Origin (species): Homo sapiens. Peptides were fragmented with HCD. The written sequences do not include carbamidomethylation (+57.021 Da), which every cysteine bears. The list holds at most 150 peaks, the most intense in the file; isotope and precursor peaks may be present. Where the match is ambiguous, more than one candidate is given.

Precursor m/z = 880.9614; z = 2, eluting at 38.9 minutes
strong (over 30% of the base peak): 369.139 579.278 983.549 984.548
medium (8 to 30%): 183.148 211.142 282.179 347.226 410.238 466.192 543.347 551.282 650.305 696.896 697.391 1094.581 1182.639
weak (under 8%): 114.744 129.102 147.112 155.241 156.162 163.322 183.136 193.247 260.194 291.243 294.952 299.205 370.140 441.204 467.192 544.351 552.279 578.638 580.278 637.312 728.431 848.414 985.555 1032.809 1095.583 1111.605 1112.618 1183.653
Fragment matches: 147.112 = y1, 260.194 = y2, 347.226 = y3, 543.347 = y5, 728.431 = y7, 983.549 = y10, 1111.605 = y11, 1182.639 = y12, 696.896 = y14^2+, 369.139 = b3, 466.192 = b4, 579.278 = b5, 650.305 = b6, 129.102 = y1-H2O, 1094.581 = y11-NH3, 551.282 = a5, 183.148 = internal-PL-CO, 211.142 = internal-PL, 282.179 = internal-PLA, 410.238 = internal-QPLA, 441.204 = internal-PASGQ, 370.140 = b3 isotope, 467.192 = b4 isotope, 544.351 = y5 isotope, 580.278 = b5 isotope, 697.391 = y14^2+ isotope, 984.548 = y10 isotope, 985.555 = y10 2nd isotope, 1095.583 = y11-NH3 isotope, 1112.618 = y11 isotope, 1183.653 = y12 isotope
Candidates: {"[Gln->pyro-Glu]-QEQPLAQPASGQPVSLK": "99%"}
Modified residues: cyclisation to pyroglutamate on the N-terminus
Formula: C77H125N21O26
Matched intensity: 94%
Backbone bonds with an ion: 10 of 16
Source protein: Cell surface A33 antigen (GPA33, Q99795)
Location: 183-199
Organism: Homo sapiens
Neutral mass: 1759.908 Da
Order not shown by the fragments: Q1-Q3, P8-S10, G11-Q12, P13-V14